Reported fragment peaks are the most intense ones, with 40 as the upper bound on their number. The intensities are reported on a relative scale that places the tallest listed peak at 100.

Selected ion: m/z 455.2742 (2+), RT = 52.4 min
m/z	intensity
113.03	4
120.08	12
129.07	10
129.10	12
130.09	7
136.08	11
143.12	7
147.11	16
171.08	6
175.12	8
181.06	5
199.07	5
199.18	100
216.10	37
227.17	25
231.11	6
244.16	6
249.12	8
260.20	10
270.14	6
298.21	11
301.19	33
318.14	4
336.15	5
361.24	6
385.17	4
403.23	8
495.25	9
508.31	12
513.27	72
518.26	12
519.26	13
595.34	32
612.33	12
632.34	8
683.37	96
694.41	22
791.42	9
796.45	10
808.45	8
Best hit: LIAVPDGPK
Certainty: 99%
Modified residues: none | Precursor mass error: +0.8 ppm | Backbone bonds with an ion: 7 of 8 | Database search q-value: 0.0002 | Order not fixed by the main ion series: P5-D6
Identified fragments: 129.10 is y1-H2O | 130.09 is y1-NH3 | 147.11 is y1 | 199.18 is a2 | 227.17 is b2 | 244.16 is y2 | 298.21 is b3 | 301.19 is y3 | 495.25 is y5-H2O | 513.27 is y5 | 612.33 is y6 | 683.37 is y7 | 796.45 is y8
Looks chimeric with: TNVSFTIK [z=2] - 216.10 is b2 | 260.20 is y2 | 361.24 is y3 | 508.31 is y4 | 595.34 is y5 | 694.41 is y6 | 808.45 is y7

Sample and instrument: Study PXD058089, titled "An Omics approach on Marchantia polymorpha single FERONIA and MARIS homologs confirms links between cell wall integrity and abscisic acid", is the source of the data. The sample material stems from Marchantia polymorpha. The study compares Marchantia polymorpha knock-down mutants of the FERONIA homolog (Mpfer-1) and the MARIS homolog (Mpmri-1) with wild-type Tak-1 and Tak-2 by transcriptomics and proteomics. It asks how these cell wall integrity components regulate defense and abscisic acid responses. Experimental condition: run type: fraction series; material: thallus with rhizoids; pooled conditions: Tak-1, Tak-2, Mpfer-1, Mpmri-1; extract: strong cation exchange fractionation; fraction: SCX fraction 6. Protease used: trypsin. Data were collected with HCD fragmentation on Q Exactive Plus.